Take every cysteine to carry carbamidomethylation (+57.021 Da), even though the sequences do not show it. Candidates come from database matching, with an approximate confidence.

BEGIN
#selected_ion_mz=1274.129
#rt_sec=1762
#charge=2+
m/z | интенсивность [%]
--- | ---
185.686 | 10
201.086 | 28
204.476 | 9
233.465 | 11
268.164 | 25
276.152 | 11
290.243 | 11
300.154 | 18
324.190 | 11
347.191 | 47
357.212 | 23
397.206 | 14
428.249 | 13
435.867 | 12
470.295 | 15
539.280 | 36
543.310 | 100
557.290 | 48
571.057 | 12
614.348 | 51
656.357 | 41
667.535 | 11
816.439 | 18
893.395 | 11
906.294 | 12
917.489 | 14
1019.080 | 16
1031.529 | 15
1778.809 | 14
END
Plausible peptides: {"EAVKEVISTEETAENTTTAPVAEK": "99%"}
Molecular formula: C107H179N27O44
Intensity explained: 81%
Bond coverage: 13 of 23
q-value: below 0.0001
Source protein: Transcription termination factor Rho (rho, A5FAW0)
Observed mass: 2546.243 Da
Order not shown by the fragments: E1-A2, S8-E14, P20-V21, E23-K24
Interpreted peaks:
y2	276.152
y3	347.191
y5	543.310
y6	614.348
y8	816.439
y9	917.489
y10	1031.529
y17	1778.809
b2	201.086
b3	300.154
b4	428.249
b5	557.290
b6	656.357
b5-H2O	539.280
APV internal	268.164
VKE internal	357.212
PVAE internal	397.206
KEVI internal	470.295

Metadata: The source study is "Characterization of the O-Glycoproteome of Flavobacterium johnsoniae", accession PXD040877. The sample is from Flavobacterium johnsoniae UW101. Conditions of this sample: strain: UW101; material: soluble fraction; extract: SDS-PAGE gel bands, trypsin digest. Digestion was done with trypsin. Instrument | Orbitrap Fusion Lumos.